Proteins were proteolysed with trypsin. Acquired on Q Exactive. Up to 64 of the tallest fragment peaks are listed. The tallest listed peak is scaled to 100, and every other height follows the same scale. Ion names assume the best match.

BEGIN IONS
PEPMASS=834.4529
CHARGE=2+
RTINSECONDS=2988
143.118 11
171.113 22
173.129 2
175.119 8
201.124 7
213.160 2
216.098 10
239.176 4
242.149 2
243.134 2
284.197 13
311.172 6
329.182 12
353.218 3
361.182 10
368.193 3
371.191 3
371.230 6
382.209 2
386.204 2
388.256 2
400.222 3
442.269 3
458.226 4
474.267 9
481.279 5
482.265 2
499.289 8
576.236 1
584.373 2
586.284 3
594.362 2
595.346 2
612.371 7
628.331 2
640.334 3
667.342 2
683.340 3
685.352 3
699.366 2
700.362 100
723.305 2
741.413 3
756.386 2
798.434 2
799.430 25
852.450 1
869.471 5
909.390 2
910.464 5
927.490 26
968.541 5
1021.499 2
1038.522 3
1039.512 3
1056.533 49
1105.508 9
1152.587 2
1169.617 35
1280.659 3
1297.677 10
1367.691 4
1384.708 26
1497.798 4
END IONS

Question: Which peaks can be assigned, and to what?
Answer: y1 +R = 175.119 | y3 +GE = 361.182 | y4 +L = 474.267 | y6 +PE = 700.362 | y7 +V = 799.430 | y7^2+ = 400.222 | y8 +Q = 927.490 | y9 +E = 1056.533 | y10 +L = 1169.617 | y11 +Q = 1297.677 | y12 +S = 1384.708 | y13 +I = 1497.798 | b2 +AV = 171.113 | b3 +I = 284.197 | b4 +S = 371.230 | b5 +Q = 499.289 | b6 +L = 612.371 | b7 +E = 741.413 | b8 +Q = 869.471 | b9 +V = 968.541 | y5-NH3 = 586.284 | y6-NH3 = 683.340 | y8-NH3 = 910.464 | y9-H2O = 1038.522 | y9-NH3 = 1039.512 | y10-NH3 = 1152.587 | y11-NH3 = 1280.659 | y11-H2O^2+ = 640.334 | y12-NH3 = 1367.691 | b4-H2O = 353.218 | b5-H2O = 481.279 | b5-NH3 = 482.265 | b6-H2O = 594.362 | b6-NH3 = 595.346 | b8-NH3 = 852.450 | a2 = 143.118 | a6 = 584.373 | internal IS-CO = 173.129 | internal IS = 201.124 | internal VI = 213.160 | internal SQ = 216.098 | internal QL = 242.149 | internal LE = 243.134 | internal ISQ-H2O = 311.172 | internal ISQ = 329.182 | internal QLE = 371.191 | internal ISQL = 442.269 | internal SQLE = 458.226

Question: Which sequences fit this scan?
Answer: AVISQLEQVPELGER
Conf.: near certain
Likely also present: EFASEPVWFGDNDR (2+), giving y5 = 576.236 | y6 = 723.305 | y7 = 909.390 | y9 = 1105.508